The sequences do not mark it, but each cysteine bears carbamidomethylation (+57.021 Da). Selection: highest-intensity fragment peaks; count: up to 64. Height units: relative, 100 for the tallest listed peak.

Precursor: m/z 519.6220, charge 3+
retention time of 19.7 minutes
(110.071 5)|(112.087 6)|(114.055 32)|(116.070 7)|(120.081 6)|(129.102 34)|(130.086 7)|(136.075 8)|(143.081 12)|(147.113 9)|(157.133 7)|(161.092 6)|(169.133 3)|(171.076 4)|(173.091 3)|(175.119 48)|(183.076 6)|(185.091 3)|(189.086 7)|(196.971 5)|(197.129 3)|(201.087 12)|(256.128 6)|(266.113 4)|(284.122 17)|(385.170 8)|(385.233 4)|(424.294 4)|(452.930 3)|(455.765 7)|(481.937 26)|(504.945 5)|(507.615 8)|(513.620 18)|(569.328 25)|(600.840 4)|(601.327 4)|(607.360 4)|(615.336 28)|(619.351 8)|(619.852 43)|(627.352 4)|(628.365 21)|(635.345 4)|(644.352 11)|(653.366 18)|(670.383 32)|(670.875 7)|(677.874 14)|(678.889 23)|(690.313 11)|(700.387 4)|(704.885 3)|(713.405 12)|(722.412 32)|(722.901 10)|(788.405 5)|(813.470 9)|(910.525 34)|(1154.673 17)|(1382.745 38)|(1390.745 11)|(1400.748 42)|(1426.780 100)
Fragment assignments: 175.119 -> y1 +R, 1154.673 -> y9, 628.365 -> y10^2+ +T, 678.889 -> y11^2+ +T, 452.930 -> y11^3+, 722.412 -> y12^2+ +S, 481.937 -> y12^3+, 114.055 -> b1 +(+42.01)-A, 201.087 -> b2 +S, 627.352 -> b11^2+, 1382.745 -> b12 +E, 653.366 -> y5-NH3, 569.328 -> y9-NH3^2+, 619.852 -> y10-NH3^2+, 670.383 -> y11-NH3^2+, 1426.780 -> y12-NH3, 713.405 -> y12-H2O^2+, 183.076 -> b2-H2O, 284.122 -> b3-H2O, 385.170 -> b4-H2O, 173.091 -> a2, 513.620 -> prec-H2O^3+, 161.092 -> internal-ST-CO, 169.133 -> internal-VP-CO, 171.076 -> internal-ST-H2O, 189.086 -> internal-ST, 197.129 -> internal-VP, 112.087 -> R-NH3 immonium
Call: (+42.01)-ASTTTQRVPLRER
Estimated confidence: 0.99
PTMs: acetylation on the N-terminus; Chemical formula: C64H113N23O22; Calculated mass: 1555.8431 Da; Share of listed intensity explained: 62%; Bond coverage: 6 of 12; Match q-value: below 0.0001; Protein match: Alpha-1,4 glucan phosphorylase (SMACR_09126, A0A8S8ZGG3); Location: 2-14; Species: Sordaria macrospora

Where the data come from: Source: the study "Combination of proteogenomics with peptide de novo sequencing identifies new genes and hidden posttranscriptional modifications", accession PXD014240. Organism(s): Sordaria macrospora. The protein sample was treated with trypsin for digestion.